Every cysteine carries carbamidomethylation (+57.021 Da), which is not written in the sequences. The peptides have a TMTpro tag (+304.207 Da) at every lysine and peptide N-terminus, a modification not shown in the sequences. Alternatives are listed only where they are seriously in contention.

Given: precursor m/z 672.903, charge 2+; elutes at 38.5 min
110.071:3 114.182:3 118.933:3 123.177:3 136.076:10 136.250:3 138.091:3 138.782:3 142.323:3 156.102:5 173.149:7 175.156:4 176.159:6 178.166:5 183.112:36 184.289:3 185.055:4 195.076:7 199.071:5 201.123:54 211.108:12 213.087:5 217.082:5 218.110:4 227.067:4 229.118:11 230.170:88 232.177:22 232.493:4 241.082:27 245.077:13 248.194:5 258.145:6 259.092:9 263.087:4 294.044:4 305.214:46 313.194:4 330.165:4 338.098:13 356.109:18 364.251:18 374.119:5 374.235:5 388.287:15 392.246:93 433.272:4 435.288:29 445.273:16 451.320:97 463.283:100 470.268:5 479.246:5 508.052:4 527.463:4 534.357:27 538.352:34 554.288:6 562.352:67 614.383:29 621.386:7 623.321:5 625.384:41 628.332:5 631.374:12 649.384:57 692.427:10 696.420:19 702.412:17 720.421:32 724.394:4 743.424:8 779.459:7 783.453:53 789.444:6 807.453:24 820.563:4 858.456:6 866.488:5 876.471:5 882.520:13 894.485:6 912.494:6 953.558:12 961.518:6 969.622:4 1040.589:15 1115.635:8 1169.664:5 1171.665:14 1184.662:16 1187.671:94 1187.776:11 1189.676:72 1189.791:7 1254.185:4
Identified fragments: 258.145 (internal AVS); 305.214 (cleaved tag); 364.251 (a1); 392.246 (b1); 435.288 (a2); 445.273 (b2-H2O); 451.320 (y1); 463.283 (b2); 534.357 (a3); 538.352 (y2); 562.352 (b3); 621.386 (a4); 625.384 (y3); 631.374 (b4-H2O); 649.384 (b4); 692.427 (a5); 696.420 (y4); 702.412 (b5-H2O); 720.421 (b5); 779.459 (a6); 783.453 (y5); 789.444 (b6-H2O); 807.453 (b6); 866.488 (a7); 876.471 (b7-H2O); 882.520 (y6); 894.485 (b7); 953.558 (y7)
Suggested sequence: SAVSASSK
Estimated confidence: confident, 99%
Modified residues: only the fixed ones | Molecular formula: C45[13C]14H103N11[15N]4O19 | Monoisotopic mass: 1343.7906 Da | Explained intensity: 52% | Bonds covered: 7 of 7 | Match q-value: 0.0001 | Precursor neutral mass: 1343.791 Da | Residues whose order the peaks leave open: none

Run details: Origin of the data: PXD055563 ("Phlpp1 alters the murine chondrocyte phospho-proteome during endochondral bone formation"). Organism of origin: Mus musculus. Proteins were subjected to digestion with trypsin. The mass spectrometer was Orbitrap Fusion Lumos.